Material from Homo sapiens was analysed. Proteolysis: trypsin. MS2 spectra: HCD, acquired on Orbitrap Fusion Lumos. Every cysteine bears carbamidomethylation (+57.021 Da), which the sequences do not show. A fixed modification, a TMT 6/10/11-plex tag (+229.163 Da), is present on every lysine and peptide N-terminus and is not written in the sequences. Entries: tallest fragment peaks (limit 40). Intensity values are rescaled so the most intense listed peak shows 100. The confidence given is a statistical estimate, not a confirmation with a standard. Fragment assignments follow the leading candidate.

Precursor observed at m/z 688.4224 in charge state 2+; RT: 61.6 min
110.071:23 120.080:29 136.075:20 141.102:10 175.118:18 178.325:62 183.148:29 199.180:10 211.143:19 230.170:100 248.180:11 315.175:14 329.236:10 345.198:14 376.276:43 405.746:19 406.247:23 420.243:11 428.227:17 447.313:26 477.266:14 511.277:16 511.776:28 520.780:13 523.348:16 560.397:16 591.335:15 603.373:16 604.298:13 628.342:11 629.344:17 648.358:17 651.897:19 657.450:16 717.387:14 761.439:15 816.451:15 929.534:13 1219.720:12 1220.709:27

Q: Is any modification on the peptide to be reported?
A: Modifications to report: none.

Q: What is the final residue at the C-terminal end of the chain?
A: Lysine, symbol K.

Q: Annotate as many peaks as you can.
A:
376.276,y1
447.313,y2
560.397,y3
345.198,b1
604.298,b3
717.387,b4
816.451,b5
929.534,b6
230.170,intact tag

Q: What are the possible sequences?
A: DVCIVLAK
Reliability: 0.99

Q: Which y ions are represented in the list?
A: y1, y2 and y3.

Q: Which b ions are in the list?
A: b1, b3, b4, b5 and b6.